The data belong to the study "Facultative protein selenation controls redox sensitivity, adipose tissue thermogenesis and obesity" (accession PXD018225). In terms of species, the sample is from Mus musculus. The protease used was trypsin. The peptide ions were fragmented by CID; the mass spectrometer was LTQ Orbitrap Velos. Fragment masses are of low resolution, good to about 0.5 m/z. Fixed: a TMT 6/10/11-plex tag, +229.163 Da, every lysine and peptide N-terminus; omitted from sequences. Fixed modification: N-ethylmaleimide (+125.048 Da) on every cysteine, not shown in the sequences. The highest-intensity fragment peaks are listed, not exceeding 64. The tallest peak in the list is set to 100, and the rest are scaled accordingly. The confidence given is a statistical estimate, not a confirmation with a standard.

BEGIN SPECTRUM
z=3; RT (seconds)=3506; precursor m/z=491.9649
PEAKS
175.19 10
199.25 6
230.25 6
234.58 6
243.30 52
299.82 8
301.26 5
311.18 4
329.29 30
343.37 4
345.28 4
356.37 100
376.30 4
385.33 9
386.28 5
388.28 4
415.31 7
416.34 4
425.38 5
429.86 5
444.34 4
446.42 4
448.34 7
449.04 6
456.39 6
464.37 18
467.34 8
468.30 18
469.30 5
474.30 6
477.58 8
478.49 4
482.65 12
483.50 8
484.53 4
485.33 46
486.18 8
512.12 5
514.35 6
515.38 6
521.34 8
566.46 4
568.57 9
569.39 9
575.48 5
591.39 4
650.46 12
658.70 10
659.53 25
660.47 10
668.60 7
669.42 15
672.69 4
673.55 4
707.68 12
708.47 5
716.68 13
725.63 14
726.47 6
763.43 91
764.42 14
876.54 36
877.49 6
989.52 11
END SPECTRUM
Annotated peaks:
y1	175.19
y4^2+	243.30
y5^2+	299.82
b1	343.37
y6^2+	356.37
y3	388.28
b2	444.34
y4-H2O	467.34
y4-NH3	468.30
y4-NH3 isotope	469.30
y4	485.33
y4 isotope	486.18
y10^2+	566.46
b3	591.39
b10^2+	650.46
b5	763.43
b5 isotope	764.42
b6	876.54
b6 isotope	877.49
b7	989.52
Possible identities:
1. LTFGDLLPGRR [0.99]
Mods: only the fixed ones | Molecular formula: C64[13C]4H113N18[15N]O17 | Monoisotopic mass: 1472.8666 Da | Mass error: +4.2 ppm | Share of listed intensity explained: 55% | Cleavages seen: 8 of 10 | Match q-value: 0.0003 | Source protein: Sushi, nidogen and EGF-like domain-containing protein 1 (Sned1, Q70E20) | Position in protein: 1062-1072 | Protein's organism: Mus musculus | Measured neutral mass: 1472.873 Da | Order taken from the database: G4-D5, G9-R10